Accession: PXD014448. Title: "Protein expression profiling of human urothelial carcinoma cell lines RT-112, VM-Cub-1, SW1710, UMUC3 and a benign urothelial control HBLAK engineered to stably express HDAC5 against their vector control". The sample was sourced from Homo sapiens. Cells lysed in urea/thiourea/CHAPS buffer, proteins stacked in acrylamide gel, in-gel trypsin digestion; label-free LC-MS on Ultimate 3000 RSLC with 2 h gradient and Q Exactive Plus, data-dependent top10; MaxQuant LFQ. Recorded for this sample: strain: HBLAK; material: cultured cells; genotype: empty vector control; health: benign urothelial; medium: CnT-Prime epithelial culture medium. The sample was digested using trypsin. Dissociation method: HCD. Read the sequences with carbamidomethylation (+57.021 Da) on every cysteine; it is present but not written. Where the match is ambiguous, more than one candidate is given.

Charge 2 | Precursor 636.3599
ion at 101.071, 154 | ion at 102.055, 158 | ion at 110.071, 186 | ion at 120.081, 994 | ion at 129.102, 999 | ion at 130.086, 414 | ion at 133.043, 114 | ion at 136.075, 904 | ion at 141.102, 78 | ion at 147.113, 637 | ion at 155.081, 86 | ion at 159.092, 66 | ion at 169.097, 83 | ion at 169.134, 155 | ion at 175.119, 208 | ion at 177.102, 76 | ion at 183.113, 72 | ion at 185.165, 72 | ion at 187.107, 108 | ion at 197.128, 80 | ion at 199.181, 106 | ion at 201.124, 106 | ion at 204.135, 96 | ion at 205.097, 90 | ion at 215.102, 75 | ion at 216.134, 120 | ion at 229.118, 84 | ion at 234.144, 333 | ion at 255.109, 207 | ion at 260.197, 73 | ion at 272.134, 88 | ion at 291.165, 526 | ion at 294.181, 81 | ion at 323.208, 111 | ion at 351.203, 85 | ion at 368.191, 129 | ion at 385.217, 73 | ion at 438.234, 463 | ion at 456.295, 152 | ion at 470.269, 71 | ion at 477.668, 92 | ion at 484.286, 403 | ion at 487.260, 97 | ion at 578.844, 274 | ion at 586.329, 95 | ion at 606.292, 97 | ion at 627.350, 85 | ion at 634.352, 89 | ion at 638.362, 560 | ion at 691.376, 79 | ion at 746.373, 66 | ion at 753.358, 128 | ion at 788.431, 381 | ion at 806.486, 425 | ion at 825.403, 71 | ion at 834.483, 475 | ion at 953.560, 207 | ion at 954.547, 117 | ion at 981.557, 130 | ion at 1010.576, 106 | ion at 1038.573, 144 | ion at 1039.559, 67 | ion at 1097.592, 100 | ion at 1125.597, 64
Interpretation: DRLVPGPVFGSK
Reliability: 99%
Modifications: none; Matched intensity: 70%; Observed mass: 1270.705 Da
Peak annotations: 129.102 y1-18, 120.081 imm. F, 147.113 y1, 638.362 b6, 291.165 y3, 834.483 b8, 438.234 y4, 806.486 a8, 130.086 y1-17, 484.286 b4, 788.431 y8, 234.144 y2, 578.844 y11(2+), 255.109 b2-17, 953.560 a9, 169.134 internal VP-28, 456.295 a4, 1038.573 b10, 981.557 b9, 368.191 b3-17, 216.134 y2-18, 1010.576 a10, 205.097 internal FG, 634.352 y6, 272.134 b2, 155.081 internal PG, 351.203 internal VPGP, 627.350 prec-18(2+), 197.128 internal VP, 691.376 y7, 177.102 internal FG-28, 385.217 b3, 1125.597 b11